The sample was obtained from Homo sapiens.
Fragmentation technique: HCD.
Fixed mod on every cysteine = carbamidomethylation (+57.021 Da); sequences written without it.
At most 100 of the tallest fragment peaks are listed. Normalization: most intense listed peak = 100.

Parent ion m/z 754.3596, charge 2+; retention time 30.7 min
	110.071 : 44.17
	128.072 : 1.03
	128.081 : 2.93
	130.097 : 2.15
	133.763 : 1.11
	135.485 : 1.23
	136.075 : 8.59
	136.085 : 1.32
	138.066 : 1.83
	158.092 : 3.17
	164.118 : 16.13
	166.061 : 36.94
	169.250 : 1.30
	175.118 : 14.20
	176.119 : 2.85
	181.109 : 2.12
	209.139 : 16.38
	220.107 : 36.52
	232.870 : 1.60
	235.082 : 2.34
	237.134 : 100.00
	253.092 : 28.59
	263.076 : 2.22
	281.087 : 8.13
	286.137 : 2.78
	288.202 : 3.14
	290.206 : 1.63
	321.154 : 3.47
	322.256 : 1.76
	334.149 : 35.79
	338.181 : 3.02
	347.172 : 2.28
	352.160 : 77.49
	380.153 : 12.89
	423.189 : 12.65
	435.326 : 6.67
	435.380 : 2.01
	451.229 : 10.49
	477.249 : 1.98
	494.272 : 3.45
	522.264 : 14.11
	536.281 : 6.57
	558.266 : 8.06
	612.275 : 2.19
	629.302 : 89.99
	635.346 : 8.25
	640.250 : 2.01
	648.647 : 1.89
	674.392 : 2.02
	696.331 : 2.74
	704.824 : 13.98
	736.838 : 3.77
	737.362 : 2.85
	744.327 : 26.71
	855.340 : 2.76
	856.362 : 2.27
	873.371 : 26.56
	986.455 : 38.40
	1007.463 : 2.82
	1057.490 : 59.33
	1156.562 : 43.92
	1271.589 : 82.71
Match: VHDVALEDAGYYR
Chance of being right: 0.99
PTMs: none
Molecular formula: C67H98N18O22
Calculated mass: 1506.7103 Da
Intensity explained: 80%
Species: Homo sapiens
Measured neutral mass: 1506.705 Da
Order not shown by the fragments: none
Matched peaks: [(110.071, "Imm-H"), (136.075, "Imm-Y"), (158.092, "y1-NH3"), (175.118, "y1"), (209.139, "a2"), (237.134, "b2"), (253.092, "internal-HD"), (286.137, "internal-DVA"), (321.154, "y2-NH3"), (334.149, "b3-H2O"), (338.181, "y2"), (352.160, "b3"), (451.229, "b4"), (494.272, "a5"), (522.264, "b5"), (558.266, "y4"), (612.275, "y5-NH3"), (629.302, "y5"), (635.346, "b6"), (704.824, "y12 2+"), (744.327, "y6"), (873.371, "y7"), (986.455, "y8"), (1007.463, "b10"), (1057.490, "y9"), (1156.562, "y10"), (1271.589, "y11")]